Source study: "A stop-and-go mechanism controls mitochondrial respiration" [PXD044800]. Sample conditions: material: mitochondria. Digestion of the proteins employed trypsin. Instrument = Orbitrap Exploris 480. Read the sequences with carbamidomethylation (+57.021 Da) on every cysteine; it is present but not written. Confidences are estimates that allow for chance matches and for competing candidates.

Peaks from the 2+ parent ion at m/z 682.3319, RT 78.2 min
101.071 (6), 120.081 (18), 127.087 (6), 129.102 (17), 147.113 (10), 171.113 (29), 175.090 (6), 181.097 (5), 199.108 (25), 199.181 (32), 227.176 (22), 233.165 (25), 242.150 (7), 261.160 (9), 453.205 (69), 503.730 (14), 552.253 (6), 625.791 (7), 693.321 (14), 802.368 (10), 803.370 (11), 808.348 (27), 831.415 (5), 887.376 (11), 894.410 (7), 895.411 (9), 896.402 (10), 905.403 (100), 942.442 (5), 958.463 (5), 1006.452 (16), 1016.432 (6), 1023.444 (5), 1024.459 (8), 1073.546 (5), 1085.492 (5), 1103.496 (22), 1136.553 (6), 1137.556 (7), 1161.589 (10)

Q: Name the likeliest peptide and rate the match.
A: IFPTPN[+0.9840]GEMTQK (confidence 0.98)

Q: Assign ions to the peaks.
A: 147.113: y1 +K; 693.321: y6; 808.348: y7 +N[+0.9840]; 905.403: y8 +P; 453.205: y8^2+; 1006.452: y9 +T; 503.730: y9^2+; 1103.496: y10 +P; 552.253: y10^2+; 625.791: y11^2+ +F; 261.160: b2 +IF; 129.102: y1-H2O; 1085.492: y10-H2O; 233.165: a2; 171.113: PT-CO internal; 181.097: PT-H2O internal; 199.108: PT internal; 101.071: immonium Q; 120.081: immonium F